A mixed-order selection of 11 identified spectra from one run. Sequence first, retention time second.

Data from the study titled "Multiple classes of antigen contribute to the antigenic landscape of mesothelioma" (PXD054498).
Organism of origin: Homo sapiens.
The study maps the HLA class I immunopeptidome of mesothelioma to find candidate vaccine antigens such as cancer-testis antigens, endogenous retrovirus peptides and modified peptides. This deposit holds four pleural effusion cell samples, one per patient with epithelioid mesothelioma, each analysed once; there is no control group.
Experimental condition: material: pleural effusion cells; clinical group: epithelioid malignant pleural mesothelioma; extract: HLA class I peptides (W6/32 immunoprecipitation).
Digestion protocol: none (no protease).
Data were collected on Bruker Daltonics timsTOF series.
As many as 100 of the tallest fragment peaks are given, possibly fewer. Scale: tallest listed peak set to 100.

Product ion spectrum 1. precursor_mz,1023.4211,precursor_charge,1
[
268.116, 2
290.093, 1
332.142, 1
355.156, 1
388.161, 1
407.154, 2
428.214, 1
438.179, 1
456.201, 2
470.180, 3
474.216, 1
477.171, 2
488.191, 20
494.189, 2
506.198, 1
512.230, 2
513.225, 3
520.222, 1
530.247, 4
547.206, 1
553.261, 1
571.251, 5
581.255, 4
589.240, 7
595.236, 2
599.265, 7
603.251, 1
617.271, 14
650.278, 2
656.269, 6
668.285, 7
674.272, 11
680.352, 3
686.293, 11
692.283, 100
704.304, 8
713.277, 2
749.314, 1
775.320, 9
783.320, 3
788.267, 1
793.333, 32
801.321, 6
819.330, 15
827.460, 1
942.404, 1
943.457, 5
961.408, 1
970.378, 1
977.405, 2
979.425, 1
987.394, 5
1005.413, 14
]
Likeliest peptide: TETPTSSDW
Confidence: very high
Annotation: 290.093 (int. SSD) | 332.142 (b3) | 407.154 (y3) | 488.191 (int. PTSSD) | 494.189 (y4) | 512.230 (b5-H2O) | 530.247 (b5) | 595.236 (y5) | 599.265 (b6-H2O) | 617.271 (b6) | 674.272 (y6-H2O) | 686.293 (b7-H2O) | 692.283 (y6) | 704.304 (b7) | 775.320 (y7-H2O) | 793.333 (y7) | 801.321 (b8-H2O) | 819.330 (b8) | 1005.413 (parent-H2O)
Recorded at 18.9 min

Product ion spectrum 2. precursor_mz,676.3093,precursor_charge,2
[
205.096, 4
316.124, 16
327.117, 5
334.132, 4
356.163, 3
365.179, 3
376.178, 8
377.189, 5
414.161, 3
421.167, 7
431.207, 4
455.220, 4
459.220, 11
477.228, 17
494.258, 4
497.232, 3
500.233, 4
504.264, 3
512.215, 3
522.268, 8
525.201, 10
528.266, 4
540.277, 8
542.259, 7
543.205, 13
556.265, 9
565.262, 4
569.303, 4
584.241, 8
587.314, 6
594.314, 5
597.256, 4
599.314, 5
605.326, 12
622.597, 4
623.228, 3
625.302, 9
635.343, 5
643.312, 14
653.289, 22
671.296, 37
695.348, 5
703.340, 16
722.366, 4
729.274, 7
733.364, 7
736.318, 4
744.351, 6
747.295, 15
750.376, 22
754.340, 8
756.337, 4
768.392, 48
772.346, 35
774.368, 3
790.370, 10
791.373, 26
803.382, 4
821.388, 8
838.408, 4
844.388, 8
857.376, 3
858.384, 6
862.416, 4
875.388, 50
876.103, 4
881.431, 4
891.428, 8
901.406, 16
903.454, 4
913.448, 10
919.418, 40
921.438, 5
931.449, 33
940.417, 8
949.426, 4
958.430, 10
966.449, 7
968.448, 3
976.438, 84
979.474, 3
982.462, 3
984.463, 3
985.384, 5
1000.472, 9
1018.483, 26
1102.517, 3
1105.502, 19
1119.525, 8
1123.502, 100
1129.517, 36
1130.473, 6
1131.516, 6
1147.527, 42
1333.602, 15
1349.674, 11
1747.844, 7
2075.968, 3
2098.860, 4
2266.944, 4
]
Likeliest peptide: DLFTKYYSEW
Confidence: very high
Annotation: 205.096 (y1) | 316.124 (y2-H2O) | 334.132 (y2) | 376.178 (b3) | 414.161 (int. YYS) | 421.167 (y3) | 455.220 (int. KYY) | 459.220 (b4-H2O) | 477.228 (b4) | 540.277 (int. FTKY) | 542.259 (int. KYYS) | 543.205 (int. YYSE) | 556.265 (int. TKYY) | 565.262 (b9-H2O 2+) | 584.241 (y4) | 587.314 (b5-H2O) | 605.326 (b5) | 729.274 (y5-H2O) | 747.295 (y5) | 750.376 (b6-H2O) | 768.392 (b6) | 857.376 (y6-H2O) | 875.388 (y6) | 903.454 (a7) | 913.448 (b7-H2O) | 931.449 (b7) | 958.430 (y7-H2O) | 976.438 (y7) | 1000.472 (b8-H2O) | 1018.483 (b8) | 1105.502 (y8-H2O) | 1119.525 (a9) | 1123.502 (y8) | 1129.517 (b9-H2O) | 1147.527 (b9)
Recorded at 49.6 min

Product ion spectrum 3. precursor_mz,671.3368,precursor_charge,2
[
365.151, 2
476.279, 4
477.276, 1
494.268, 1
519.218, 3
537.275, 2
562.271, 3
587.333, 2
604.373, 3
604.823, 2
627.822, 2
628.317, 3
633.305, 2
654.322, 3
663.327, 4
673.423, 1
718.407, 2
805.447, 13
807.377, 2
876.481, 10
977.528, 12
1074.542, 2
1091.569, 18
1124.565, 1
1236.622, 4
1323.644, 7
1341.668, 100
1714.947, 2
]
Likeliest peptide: SYNTASNKTRLS
Confidence: very high
Annotation: 476.279 (y4) | 477.276 (y4 isotope) | 519.218 (b5-H2O) | 562.271 (b10 2+) | 604.373 (y5) | 627.822 (y11 2+) | 718.407 (y6) | 805.447 (y7) | 876.481 (y8) | 977.528 (y9) | 1074.542 (y10-NH3) | 1091.569 (y10) | 1236.622 (b11) | 1341.668 (parent)
Recorded at 6.4 min

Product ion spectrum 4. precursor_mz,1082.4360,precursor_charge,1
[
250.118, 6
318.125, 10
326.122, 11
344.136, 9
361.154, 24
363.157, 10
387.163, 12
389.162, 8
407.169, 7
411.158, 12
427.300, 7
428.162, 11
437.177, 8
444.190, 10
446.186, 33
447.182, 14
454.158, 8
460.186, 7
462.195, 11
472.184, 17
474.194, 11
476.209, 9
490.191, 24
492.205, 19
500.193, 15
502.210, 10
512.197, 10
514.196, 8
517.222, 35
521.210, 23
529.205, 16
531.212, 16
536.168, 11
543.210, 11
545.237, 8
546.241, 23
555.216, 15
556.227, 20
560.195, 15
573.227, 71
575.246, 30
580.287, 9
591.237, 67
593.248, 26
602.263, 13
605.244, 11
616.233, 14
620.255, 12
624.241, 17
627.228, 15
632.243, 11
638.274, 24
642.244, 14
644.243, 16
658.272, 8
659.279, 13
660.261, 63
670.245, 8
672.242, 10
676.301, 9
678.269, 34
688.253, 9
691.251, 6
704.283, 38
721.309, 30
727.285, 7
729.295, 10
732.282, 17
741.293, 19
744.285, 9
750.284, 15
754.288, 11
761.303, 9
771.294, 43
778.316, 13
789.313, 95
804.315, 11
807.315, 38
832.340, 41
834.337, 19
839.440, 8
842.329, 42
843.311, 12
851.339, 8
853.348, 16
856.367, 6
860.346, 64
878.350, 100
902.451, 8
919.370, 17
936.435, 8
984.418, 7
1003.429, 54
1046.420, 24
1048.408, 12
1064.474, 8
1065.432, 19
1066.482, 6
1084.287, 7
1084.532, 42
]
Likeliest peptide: ETMQTSEAW
Confidence: very high
Annotation: 318.125 (int. TSE) | 361.154 (int. TMQ) | 387.163 (y3-H2O) | 389.162 (int. TSEA) | 446.186 (int. QTSE) | 447.182 (int. QTSE isotope) | 462.195 (a4) | 472.184 (b4-H2O) | 474.194 (y4-H2O) | 490.191 (b4) | 492.205 (y4) | 573.227 (b5-H2O) | 575.246 (y5-H2O) | 591.237 (b5) | 593.248 (y5) | 660.261 (b6-H2O) | 678.269 (b6) | 704.283 (y6-NH3) | 721.309 (y6) | 807.315 (b7) | 834.337 (y7-H2O) | 860.346 (b8-H2O) | 878.350 (b8)
Recorded at 22.1 min

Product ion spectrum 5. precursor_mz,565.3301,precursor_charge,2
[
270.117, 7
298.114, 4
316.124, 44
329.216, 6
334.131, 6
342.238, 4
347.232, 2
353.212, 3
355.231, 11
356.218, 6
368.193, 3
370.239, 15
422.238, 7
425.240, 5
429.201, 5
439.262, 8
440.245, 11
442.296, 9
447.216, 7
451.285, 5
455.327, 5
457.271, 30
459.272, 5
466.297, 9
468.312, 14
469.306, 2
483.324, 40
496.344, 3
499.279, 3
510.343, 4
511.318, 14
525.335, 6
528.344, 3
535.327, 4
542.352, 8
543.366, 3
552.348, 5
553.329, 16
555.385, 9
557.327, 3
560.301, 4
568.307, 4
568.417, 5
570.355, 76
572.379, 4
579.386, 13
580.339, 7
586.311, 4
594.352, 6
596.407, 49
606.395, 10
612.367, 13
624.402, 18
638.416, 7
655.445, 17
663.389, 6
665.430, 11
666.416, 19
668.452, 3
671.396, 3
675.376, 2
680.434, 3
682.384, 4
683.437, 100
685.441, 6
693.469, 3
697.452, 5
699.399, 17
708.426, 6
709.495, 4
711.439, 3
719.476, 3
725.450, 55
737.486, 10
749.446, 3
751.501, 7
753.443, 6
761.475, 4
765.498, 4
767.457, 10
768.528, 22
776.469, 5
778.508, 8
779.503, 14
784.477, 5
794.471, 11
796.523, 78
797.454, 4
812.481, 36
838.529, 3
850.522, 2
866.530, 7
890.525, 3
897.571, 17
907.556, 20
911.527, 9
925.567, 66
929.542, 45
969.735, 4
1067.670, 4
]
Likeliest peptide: SIKQILLEW
Confidence: very high
Annotation: 316.124 (y2-H2O) | 329.216 (b3) | 334.131 (y2) | 355.231 (int. QIL) | 356.218 (int. LLE) | 370.239 (int. IKQ) | 429.201 (y3-H2O) | 439.262 (b4-H2O) | 440.245 (b4-NH3) | 447.216 (y3) | 457.271 (b4) | 468.312 (int. QILL) | 483.324 (int. IKQI) | 542.352 (a5) | 552.348 (b5-H2O) | 553.329 (b5-NH3) | 560.301 (y4) | 570.355 (b5) | 655.445 (a6) | 665.430 (b6-H2O) | 666.416 (b6-NH3) | 683.437 (b6) | 768.528 (a7) | 778.508 (b7-H2O) | 779.503 (b7-NH3) | 796.523 (b7) | 897.571 (a8) | 907.556 (b8-H2O) | 911.527 (y7-H2O) | 925.567 (b8) | 929.542 (y7)
Recorded at 53.6 min

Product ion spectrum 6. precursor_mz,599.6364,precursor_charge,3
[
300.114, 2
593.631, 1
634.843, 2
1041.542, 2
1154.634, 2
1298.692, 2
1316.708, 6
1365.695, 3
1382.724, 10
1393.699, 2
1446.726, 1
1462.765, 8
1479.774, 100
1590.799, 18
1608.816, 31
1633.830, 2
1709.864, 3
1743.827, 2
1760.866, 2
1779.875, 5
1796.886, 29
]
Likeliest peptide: STEPNNLKARNSFRY
Confidence: very high
Annotation: 300.114 (b3-H2O) | 593.631 (parent-H2O 3+) | 634.843 (y10 2+) | 1154.634 (y9) | 1365.695 (y11-NH3) | 1382.724 (y11) | 1479.774 (y12) | 1590.799 (y13-H2O) | 1608.816 (y13) | 1709.864 (y14) | 1796.886 (parent)
Recorded at 14.1 min

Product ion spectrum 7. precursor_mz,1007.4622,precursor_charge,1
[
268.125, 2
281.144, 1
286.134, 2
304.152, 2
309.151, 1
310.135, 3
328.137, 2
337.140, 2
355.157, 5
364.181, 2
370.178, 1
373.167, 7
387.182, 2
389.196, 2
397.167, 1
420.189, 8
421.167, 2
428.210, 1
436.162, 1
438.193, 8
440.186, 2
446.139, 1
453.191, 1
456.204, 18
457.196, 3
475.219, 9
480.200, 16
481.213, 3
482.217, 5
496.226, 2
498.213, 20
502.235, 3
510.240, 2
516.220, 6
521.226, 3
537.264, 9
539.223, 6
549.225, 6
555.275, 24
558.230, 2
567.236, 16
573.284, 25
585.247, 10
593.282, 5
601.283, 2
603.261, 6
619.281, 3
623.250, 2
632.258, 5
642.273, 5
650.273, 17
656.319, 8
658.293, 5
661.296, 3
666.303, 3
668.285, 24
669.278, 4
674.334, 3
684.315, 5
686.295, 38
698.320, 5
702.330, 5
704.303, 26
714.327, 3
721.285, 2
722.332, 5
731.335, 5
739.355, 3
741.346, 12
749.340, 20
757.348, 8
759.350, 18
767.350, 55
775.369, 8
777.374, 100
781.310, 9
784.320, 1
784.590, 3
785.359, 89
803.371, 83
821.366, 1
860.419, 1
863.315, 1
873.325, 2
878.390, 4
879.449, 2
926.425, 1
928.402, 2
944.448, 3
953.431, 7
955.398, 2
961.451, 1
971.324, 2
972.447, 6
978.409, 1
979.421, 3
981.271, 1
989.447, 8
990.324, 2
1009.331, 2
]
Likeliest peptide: ETPSTSTVW
Confidence: very high
Annotation: 268.125 (int. TPS-H2O) | 286.134 (int. TPS) | 304.152 (y2) | 328.137 (b3) | 373.167 (int. PSTS) | 387.182 (int. TPST) | 389.196 (int. TSTV) | 397.167 (b4-H2O) | 498.213 (b5-H2O) | 516.220 (b5) | 573.284 (int. PSTSTV) | 585.247 (b6-H2O) | 593.282 (y5) | 603.261 (b6) | 686.295 (b7-H2O) | 704.303 (b7) | 759.350 (y7-H2O) | 775.369 (a8) | 777.374 (y7) | 785.359 (b8-H2O) | 803.371 (b8) | 860.419 (y8-H2O) | 878.390 (y8) | 989.447 (parent-H2O)
Recorded at 25.3 min

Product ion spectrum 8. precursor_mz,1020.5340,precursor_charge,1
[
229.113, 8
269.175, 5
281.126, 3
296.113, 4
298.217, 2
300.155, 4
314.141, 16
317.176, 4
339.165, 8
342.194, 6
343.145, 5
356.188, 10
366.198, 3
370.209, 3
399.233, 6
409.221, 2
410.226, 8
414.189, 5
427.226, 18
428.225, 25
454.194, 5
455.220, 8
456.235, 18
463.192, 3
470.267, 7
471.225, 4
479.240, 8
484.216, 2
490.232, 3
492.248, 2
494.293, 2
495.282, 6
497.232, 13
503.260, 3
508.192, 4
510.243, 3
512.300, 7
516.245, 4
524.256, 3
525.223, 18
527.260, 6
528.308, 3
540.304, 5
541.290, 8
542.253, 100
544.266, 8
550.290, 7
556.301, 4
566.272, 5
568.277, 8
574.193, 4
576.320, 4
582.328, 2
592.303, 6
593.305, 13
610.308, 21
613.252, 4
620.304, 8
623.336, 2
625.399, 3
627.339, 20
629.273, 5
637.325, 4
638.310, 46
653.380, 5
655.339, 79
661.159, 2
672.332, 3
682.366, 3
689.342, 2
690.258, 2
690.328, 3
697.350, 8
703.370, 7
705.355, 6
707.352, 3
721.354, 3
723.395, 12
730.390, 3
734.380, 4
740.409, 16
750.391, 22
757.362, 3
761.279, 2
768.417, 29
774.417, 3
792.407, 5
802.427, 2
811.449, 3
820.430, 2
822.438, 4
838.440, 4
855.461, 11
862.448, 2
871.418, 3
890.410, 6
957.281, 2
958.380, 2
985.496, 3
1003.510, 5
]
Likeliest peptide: DIAQNILSF
Confidence: very high
Annotation: 229.113 (b2) | 300.155 (b3) | 314.141 (int. AQN) | 356.188 (int. QNI) | 366.198 (y3) | 427.226 (int. IAQN) | 428.225 (b4) | 524.256 (b5-H2O) | 525.223 (b5-NH3) | 542.253 (b5) | 576.320 (y5-NH3) | 593.305 (y5) | 627.339 (a6) | 637.325 (b6-H2O) | 638.310 (b6-NH3) | 655.339 (b6) | 703.370 (y6-H2O) | 750.391 (b7-H2O) | 768.417 (b7) | 774.417 (y7-H2O) | 792.407 (y7) | 838.440 (b8-NH3) | 855.461 (b8) | 1003.510 (parent-NH3)
Recorded at 54.1 min

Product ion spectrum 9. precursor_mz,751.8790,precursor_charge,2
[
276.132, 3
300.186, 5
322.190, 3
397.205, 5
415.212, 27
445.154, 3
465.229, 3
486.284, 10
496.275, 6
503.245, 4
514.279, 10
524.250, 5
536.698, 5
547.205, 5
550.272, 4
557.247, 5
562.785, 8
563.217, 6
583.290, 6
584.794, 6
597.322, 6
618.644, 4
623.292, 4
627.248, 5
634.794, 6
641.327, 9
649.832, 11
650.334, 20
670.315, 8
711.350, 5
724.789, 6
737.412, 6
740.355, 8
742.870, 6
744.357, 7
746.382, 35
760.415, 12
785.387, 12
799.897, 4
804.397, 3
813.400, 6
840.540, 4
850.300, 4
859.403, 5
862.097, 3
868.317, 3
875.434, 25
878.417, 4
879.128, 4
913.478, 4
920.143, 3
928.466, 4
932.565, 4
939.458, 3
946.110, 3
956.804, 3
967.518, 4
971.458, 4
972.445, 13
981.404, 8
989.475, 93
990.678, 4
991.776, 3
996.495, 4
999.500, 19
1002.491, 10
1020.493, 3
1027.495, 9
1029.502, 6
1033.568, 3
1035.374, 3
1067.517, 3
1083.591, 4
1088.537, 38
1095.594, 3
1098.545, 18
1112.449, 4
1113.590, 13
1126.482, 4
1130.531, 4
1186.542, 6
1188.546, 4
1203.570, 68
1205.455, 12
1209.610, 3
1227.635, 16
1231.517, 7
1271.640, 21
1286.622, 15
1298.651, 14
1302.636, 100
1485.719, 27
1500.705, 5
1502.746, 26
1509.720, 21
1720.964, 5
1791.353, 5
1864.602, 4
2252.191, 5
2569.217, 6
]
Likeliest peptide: TVVDVNESRINAW
Confidence: very high
Annotation: 276.132 (y2) | 300.186 (b3) | 397.205 (b4-H2O) | 415.212 (b4) | 486.284 (a5) | 496.275 (b5-H2O) | 503.245 (y4) | 514.279 (b5) | 641.327 (b12-NH3 2+) | 649.832 (b12 2+) | 740.355 (b7-NH3) | 742.870 (parent-H2O 2+) | 746.382 (y6) | 875.434 (y7) | 971.458 (y8-H2O) | 972.445 (y8-NH3) | 989.475 (y8) | 1088.537 (y9) | 1095.594 (b10-H2O) | 1113.590 (b10) | 1186.542 (y10-NH3) | 1203.570 (y10) | 1209.610 (b11-H2O) | 1227.635 (b11) | 1298.651 (b12) | 1302.636 (y11) | 1502.746 (parent)
Recorded at 31.4 min

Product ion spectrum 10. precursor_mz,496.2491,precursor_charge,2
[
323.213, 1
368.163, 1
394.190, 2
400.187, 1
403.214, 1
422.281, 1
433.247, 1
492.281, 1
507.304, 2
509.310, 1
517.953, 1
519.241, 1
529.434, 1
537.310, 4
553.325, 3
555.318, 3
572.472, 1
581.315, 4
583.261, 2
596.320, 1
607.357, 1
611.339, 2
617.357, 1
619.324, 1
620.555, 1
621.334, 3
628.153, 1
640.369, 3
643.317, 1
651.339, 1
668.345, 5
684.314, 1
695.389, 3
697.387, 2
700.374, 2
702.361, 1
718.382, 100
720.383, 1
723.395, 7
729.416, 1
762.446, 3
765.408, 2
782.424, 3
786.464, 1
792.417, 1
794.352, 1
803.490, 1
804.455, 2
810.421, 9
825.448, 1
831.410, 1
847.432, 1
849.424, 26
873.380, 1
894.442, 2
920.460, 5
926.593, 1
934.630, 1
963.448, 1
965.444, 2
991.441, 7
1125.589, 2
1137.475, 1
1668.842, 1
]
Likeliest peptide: AAMPRPVSY
Confidence: very high
Annotation: 537.310 (int. PRPVS) | 621.334 (y5) | 695.389 (a7) | 700.374 (y6-H2O) | 718.382 (y6) | 723.395 (b7) | 782.424 (a8) | 792.417 (b8-H2O) | 810.421 (b8) | 831.410 (y7-H2O) | 849.424 (y7) | 920.460 (y8)
Recorded at 17.5 min

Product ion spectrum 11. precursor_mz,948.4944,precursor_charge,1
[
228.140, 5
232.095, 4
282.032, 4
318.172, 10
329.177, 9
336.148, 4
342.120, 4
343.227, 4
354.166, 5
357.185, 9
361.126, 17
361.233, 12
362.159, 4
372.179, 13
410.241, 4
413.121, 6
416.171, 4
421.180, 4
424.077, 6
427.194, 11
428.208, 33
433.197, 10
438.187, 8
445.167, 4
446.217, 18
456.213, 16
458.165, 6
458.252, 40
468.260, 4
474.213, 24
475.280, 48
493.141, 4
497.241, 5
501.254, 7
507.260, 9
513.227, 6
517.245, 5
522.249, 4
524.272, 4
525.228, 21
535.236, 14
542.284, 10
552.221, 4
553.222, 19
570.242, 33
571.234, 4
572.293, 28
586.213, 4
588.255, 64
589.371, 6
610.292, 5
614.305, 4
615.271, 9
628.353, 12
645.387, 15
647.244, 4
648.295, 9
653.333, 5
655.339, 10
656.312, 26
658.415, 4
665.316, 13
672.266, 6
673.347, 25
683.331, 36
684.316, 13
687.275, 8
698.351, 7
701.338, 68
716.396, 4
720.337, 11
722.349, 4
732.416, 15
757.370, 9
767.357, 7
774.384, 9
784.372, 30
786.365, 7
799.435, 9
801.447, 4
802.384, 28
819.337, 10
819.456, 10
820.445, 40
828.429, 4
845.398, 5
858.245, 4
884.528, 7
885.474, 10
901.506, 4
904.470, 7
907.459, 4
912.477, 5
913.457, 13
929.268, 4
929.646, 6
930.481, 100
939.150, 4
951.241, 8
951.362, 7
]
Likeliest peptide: ESSGINITK
Confidence: very high
Annotation: 329.177 (int. NIT) | 343.227 (y3-H2O) | 361.126 (b4) | 372.179 (int. SGIN) | 446.217 (a5) | 458.252 (y4-NH3) | 474.213 (b5) | 475.280 (y4) | 570.242 (b6-H2O) | 571.234 (b6-NH3) | 588.255 (b6) | 628.353 (y6-NH3) | 645.387 (y6) | 673.347 (a7) | 683.331 (b7-H2O) | 684.316 (b7-NH3) | 701.338 (b7) | 732.416 (y7) | 774.384 (a8) | 784.372 (b8-H2O) | 801.447 (y8-H2O) | 802.384 (b8) | 819.456 (y8) | 930.481 (parent-H2O)
Recorded at 11.3 min